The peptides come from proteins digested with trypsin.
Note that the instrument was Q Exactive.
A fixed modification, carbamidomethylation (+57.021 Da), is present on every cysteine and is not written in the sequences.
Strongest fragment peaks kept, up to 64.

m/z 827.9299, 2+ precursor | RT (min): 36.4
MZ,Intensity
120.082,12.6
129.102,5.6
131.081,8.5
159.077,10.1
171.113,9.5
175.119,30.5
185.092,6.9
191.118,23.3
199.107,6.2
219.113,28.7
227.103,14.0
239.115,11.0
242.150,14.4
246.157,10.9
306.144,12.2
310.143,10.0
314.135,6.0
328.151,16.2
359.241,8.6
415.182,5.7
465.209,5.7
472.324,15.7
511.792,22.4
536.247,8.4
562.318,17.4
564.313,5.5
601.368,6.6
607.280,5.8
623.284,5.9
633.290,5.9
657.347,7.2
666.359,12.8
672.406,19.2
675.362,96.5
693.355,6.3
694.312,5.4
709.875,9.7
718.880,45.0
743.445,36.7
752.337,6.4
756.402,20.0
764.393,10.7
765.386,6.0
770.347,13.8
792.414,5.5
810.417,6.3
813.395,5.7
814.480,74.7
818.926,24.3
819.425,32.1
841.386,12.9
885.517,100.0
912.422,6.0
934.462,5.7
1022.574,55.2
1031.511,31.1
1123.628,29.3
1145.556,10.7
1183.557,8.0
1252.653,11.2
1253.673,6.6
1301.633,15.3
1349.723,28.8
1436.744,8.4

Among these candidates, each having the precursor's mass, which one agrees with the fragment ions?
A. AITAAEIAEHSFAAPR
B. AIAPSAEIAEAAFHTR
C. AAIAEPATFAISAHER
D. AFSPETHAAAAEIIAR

The answer is AFSPETHAAAAEIIAR, option D. A count of matched b and y ions gives 2 for A, 2 for B, 3 for C and 24 for D.

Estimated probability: 99%
Annotation: 120.082 immonium F; 175.119 y1; 185.092 internal-SP; 191.118 a2; 199.107 internal-PE-28; 219.113 b2; 227.103 internal-PE; 239.115 internal-TH; 246.157 y2; 306.144 b3; 310.143 internal-PET-18; 314.135 internal-SPE; 328.151 internal-PET; 359.241 y3; 415.182 internal-SPET; 465.209 internal-PETH; 472.324 y4; 511.792 y10^2+; 536.247 internal-PETHA; 562.318 y11^2+; 601.368 y5; 607.280 internal-PETHAA; 633.290 b6; 666.359 y13-18^2+; 672.406 y6; 675.362 y13^2+; 709.875 y14-18^2+; 718.880 y14^2+; 743.445 y7; 752.337 b7-18; 770.347 b7; 792.414 y15^2+; 813.395 a8; 814.480 y8; 818.926 parent-18^2+; 819.425 parent-17^2+; 841.386 b8; 885.517 y9; 912.422 b9; 1022.574 y10; 1123.628 y11; 1349.723 y13; 1436.744 y14